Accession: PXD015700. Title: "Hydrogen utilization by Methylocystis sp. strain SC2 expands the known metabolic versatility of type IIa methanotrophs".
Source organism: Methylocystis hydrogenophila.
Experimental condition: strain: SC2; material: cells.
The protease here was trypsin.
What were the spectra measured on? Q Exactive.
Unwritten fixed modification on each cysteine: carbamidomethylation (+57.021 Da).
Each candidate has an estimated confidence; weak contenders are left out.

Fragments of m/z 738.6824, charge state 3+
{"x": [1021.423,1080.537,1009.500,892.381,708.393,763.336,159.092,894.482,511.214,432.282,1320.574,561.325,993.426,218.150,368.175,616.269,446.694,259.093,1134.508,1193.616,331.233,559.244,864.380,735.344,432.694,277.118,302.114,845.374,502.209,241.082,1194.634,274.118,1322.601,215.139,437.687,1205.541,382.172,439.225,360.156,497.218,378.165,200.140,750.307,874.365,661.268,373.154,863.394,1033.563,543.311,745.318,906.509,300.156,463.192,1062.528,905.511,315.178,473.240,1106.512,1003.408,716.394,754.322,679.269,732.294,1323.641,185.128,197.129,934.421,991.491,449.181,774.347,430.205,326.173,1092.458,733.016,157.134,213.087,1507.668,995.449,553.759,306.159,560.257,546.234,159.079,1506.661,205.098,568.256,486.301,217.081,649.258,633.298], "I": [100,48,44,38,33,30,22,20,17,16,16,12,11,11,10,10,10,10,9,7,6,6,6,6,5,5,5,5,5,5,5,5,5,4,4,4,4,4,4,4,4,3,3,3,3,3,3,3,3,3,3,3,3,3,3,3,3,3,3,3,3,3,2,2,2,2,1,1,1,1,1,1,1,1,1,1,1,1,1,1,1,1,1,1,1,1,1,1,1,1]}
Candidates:
#1 SARDEGFEEIADWFETLAK	99%
Modified residues: none | Calculated mass: 2213.0277 Da | Precursor mass error: -1.0 ppm | Matched intensity: 83% | Bonds covered: 16 of 18 | Measured neutral mass: 2213.025 Da
Peak identities: 218.15 is y2, 331.23 is y3, 432.28 is y4, 561.33 is y5, 708.39 is y6, 1009.50 is y8, 1080.54 is y9, 1193.62 is y10, 159.08 is b2, 315.18 is b3, 430.21 is b4, 559.24 is b5, 616.27 is b6, 763.34 is b7, 382.17 is b7^2+, 892.38 is b8, 446.69 is b8^2+, 1021.42 is b9, 511.21 is b9^2+, 1134.51 is b10, 1205.54 is b11, 1320.57 is b12, 1506.66 is b13, 200.14 is y2-18, 543.31 is y5-18, 439.23 is y7-17^2+, 991.49 is y8-18, 1062.53 is y9-18, 874.37 is b8-18, 437.69 is b8-18^2+, 1003.41 is b9-18, 502.21 is b9-18^2+, 735.34 is a7, 864.38 is a8, 993.43 is a9, 1106.51 is a10, 157.13 is internal IA-28, 185.13 is internal IA, 197.13 is internal TL-18, 205.10 is internal GF, 215.14 is internal TL, 241.08 is internal EE-18, 259.09 is internal EE, 274.12 is internal DW-28, 277.12 is internal FE, 300.16 is internal IAD, 302.11 is internal DW, 360.16 is internal FET-18, 373.15 is internal ADW, 378.17 is internal FET, 449.18 is internal DWF, 159.09 is W immonium, 1507.67 is b13 isotope